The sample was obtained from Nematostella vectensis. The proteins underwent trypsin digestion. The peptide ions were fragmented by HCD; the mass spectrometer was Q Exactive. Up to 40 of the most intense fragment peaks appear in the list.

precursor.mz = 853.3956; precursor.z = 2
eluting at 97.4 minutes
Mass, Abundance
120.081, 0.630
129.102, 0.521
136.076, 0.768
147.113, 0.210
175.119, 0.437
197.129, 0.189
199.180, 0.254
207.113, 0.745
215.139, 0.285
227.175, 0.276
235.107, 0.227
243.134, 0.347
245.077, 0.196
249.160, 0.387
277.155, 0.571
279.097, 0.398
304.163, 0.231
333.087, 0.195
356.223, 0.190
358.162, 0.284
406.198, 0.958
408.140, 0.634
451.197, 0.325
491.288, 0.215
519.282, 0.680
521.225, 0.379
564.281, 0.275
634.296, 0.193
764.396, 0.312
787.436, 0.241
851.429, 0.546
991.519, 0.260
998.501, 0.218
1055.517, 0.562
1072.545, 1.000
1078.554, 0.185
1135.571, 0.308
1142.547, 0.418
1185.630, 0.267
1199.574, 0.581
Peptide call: SFGGGTGSGFSSLLM(ox)ER
Confidence in the match: 0.99
Formula: C72H112N20O26S
Theoretical neutral mass: 1704.7777 Da
Precursor mass error: -0.6 ppm
Bonds covered: 11 of 16
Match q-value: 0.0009
Measured neutral mass: 1704.777 Da
Order not shown by the fragments: S1-F2, G3-T6, S12-L13
Ions assigned:
* 175.119 = y1
* 304.163 = y2
* 451.197 = y3
* 564.281 = y4
* 764.396 = y6
* 851.429 = y7
* 998.501 = y8
* 1055.517 = y9
* 1142.547 = y10
* 1199.574 = y11
* 235.107 = b2
* 787.436 = y7-CH4SO
* 991.519 = y9-CH4SO
* 1078.554 = y10-CH4SO
* 1135.571 = y11-CH4SO
* 207.113 = a2
* 120.081 = imm. F